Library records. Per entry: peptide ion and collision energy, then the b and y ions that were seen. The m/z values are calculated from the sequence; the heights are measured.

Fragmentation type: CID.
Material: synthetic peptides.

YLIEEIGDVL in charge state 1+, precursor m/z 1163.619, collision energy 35
> 516.30 0.020 = y5
> 519.28 0.020 = b4
> 645.35 0.020 = y6
> 648.32 0.080 = b5
> 761.41 0.110 = b6
> 774.39 0.050 = y7
> 818.43 0.040 = b7
> 887.47 0.060 = y8
> 933.46 0.240 = b8
> 1032.52 1.000 = b9

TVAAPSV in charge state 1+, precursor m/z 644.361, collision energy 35
> 201.12 0.010 = b2
> 205.12 0.030 = y2
> 272.16 0.040 = b3
> 302.17 1.000 = y3
> 343.20 0.090 = b4
> 373.21 0.120 = y4
> 440.25 0.020 = b5
> 444.25 0.120 = y5
> 527.28 0.070 = b6

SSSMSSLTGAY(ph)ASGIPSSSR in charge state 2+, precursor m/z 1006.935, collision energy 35
> 480.18 0.010 = b5
> 533.27 1.000 = y5
> 567.21 0.010 = b6
> 588.26 0.010 = y11++
> 616.77 0.020 = y12++
> 646.35 0.040 = y6
> 667.29 0.010 = y13++
> 680.29 0.020 = b7
> 703.37 0.160 = y7
> 723.83 0.010 = y14++
> 767.35 0.010 = y15++
> 781.34 0.040 = b8
> 790.41 0.140 = y8
> 810.87 0.030 = y16++
> 838.36 0.010 = b9
> 861.44 0.170 = y9
> 909.40 0.020 = b10
> 919.90 0.030 = y18++
> 963.42 0.060 = y19++
> 1104.47 0.170 = y10
> 1152.43 0.090 = b11
> 1175.51 0.060 = y11
> 1223.46 0.040 = b12
> 1232.53 0.240 = y12
> 1310.50 0.050 = b13
> 1333.58 0.170 = y13
> 1367.52 0.020 = b14
> 1446.66 0.030 = y14
> 1480.60 0.520 = b15
> 1533.69 0.040 = y15
> 1838.80 0.020 = y18

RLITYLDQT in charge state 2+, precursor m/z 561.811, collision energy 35
> 242.67 0.125 = b4++
> 248.12 0.125 = y2
> 363.15 0.188 = y3
> 380.74 0.062 = b6++
> 383.28 0.312 = b3
> 438.25 0.438 = b7++
> 476.24 0.312 = y4
> 484.32 0.312 = b4
> 502.28 1.000 = b8++
> 639.30 0.250 = y5
> 647.39 0.562 = b5
> 740.35 0.250 = y6
> 760.47 0.938 = b6
> 875.50 0.438 = b7
> 1003.56 0.250 = b8

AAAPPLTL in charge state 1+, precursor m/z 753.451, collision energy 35
> 443.29 0.020 = y4
> 521.31 0.130 = b6
> 540.34 1.000 = y5
> 611.38 0.210 = y6
> 622.36 0.400 = b7

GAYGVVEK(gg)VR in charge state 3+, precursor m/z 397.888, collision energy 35
> 129.07 0.040 = b2
> 175.12 0.010 = y1
> 258.67 0.020 = y3++
> 274.19 0.030 = y2
> 292.13 0.020 = b3
> 323.19 0.020 = y4++
> 349.15 0.020 = b4
> 372.72 0.120 = y5++
> 422.26 0.030 = y6++
> 448.22 0.030 = b5
> 450.77 0.140 = y7++
> 509.27 0.020 = b9++
> 516.33 0.030 = y3
> 532.30 1.000 = y8++
> 547.29 0.010 = b6
> 645.37 0.030 = y4
> 744.44 0.020 = y5

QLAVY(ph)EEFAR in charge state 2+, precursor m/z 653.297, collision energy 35
> 242.15 0.060 = b2
> 246.16 0.040 = y2
> 313.19 0.060 = b3
> 393.22 0.110 = y3
> 412.26 0.030 = b4
> 497.21 0.760 = y7++
> 522.27 0.110 = y4
> 532.73 0.390 = y8++
> 589.27 0.030 = y9++
> 894.34 1.000 = y6
> 913.37 0.020 = b7
> 993.41 0.220 = y7
> 1060.44 0.010 = b8
> 1064.44 0.280 = y8
> 1131.48 0.020 = b9
> 1177.53 0.020 = y9